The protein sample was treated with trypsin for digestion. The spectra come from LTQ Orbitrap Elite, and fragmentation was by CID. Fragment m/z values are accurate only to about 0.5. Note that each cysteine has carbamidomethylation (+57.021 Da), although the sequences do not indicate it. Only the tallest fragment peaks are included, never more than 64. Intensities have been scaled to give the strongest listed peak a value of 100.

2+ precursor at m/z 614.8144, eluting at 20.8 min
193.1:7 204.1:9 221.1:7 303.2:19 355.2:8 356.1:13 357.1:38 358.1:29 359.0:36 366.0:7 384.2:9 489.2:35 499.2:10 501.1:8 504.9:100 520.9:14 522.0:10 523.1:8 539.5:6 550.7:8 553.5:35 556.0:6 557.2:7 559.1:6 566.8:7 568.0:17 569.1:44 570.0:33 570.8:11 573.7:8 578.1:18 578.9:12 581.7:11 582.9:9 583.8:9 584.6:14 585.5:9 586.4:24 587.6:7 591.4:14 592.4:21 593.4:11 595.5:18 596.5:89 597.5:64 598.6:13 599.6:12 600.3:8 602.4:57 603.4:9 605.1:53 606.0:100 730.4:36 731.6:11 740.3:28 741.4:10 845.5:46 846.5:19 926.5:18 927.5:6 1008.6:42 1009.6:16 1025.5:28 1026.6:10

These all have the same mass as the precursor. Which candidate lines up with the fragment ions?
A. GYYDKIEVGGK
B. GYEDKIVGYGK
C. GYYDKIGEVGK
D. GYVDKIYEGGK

Option: C; peptide: GYYDKIGEVGK. Tally of matched b and y ions: 14 for A, 8 for B, 16 for C and 7 for D.

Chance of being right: 99%
Identified fragments: 193.1 -> a2, 204.1 -> y2, 221.1 -> b2, 303.2 -> y3, 356.1 -> a3, 384.2 -> b3, 489.2 -> y5, 499.2 -> b4, 504.9 -> y9 2+, 586.4 -> y10 2+, 602.4 -> y6, 603.4 -> y6 isotope, 606.0 -> prec-H2O 2+, 730.4 -> y7, 731.6 -> y7 isotope, 740.3 -> b6, 741.4 -> b6 isotope, 845.5 -> y8, 846.5 -> y8 isotope, 926.5 -> b8, 927.5 -> b8 isotope, 1008.6 -> y9, 1009.6 -> y9 isotope, 1025.5 -> b9, 1026.6 -> b9 isotope